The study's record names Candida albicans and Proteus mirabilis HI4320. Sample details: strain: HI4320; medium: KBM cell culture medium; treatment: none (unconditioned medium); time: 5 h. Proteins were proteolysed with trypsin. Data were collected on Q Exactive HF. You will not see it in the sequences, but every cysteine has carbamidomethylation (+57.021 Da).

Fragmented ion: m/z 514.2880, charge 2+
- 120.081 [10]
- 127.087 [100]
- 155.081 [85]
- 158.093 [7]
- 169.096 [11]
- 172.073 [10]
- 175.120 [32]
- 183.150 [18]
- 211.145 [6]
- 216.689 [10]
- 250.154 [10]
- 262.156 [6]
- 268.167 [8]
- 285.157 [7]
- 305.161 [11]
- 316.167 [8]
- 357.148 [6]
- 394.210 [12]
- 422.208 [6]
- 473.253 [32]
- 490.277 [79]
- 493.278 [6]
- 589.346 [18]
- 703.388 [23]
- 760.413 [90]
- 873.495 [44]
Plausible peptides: {"GPLGNVPAFR": 0.99}
Calculated monoisotopic mass: 1026.5611 Da; Explained intensity: 94%; Bond coverage: 6 of 9
Marked peaks:
127.09  a2
760.41  y7
155.08  b2
490.28  y4
873.50  y8
473.25  y4-NH3
175.12  y1
703.39  y6
183.15  PL-CO internal
589.35  y5
305.16  y2-NH3
169.10  PA internal
120.08  immonium F
250.15  b3-H2O
172.07  GN internal
316.17  PAF internal
268.17  b3
158.09  y1-NH3
285.16  LGN internal
422.21  b5-NH3
211.15  PL internal